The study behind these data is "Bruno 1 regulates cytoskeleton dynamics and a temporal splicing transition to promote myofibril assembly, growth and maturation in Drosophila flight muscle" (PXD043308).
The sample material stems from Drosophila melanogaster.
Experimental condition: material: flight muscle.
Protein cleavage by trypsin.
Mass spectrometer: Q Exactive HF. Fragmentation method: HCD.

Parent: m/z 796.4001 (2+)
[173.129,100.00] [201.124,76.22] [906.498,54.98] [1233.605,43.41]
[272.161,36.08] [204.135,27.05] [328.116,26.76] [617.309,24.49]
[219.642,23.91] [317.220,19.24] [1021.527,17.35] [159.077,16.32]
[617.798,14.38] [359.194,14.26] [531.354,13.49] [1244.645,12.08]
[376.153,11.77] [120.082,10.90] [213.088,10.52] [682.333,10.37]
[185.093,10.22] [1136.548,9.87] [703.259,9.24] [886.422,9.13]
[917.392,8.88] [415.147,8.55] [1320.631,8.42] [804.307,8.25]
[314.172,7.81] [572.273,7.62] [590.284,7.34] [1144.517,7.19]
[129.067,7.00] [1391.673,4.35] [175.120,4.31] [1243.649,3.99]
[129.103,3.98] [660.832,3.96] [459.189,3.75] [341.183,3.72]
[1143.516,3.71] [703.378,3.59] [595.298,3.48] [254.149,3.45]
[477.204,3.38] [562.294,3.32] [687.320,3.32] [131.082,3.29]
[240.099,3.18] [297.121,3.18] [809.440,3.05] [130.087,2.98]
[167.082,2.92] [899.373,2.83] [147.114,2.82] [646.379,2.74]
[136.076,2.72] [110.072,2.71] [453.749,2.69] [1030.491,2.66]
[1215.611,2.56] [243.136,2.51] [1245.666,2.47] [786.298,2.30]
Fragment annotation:
- y1, 147.114
- y2, 204.135
- y3, 317.220
- y5, 531.354
- y6, 646.379
- y7, 809.440
- y8, 906.498
- y8^2, 453.749
- y9, 1021.527
- y10, 1136.548
- y11, 1233.605
- y11^2, 617.309
- y12, 1320.631
- y12^2, 660.832
- y13, 1391.673
- b2, 201.124
- b3, 272.161
- b4, 359.194
- y1-H2O, 129.103
- y1-NH3, 130.087
- y11-H2O, 1215.611
- b3-H2O, 254.149
- b4-H2O, 341.183
- a2, 173.129
- int. AS-CO, 131.082
- int. AS, 159.077
- int. SP-H2O, 167.082
- int. SP, 185.093
- int. PD, 213.088
- int. PDD, 328.116
- int. DPY, 376.153
- int. SPDD, 415.147
- int. PYDT, 477.204
- int. PYDTI, 590.284
- int. PDDPYD, 703.259
- imm(Y), 136.076
Peptide call: SLASPDDPYDTIIGK [almost certain, 99%]
Chemical formula: C70H110N16O26
Monoisotopic mass: 1590.7777 Da
Error: +5.0 ppm
Explained intensity: 77%
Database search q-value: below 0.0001
Protein: GH09623p (Dmel\CG6330, Q9VBA0)
Precursor neutral mass: 1590.786 Da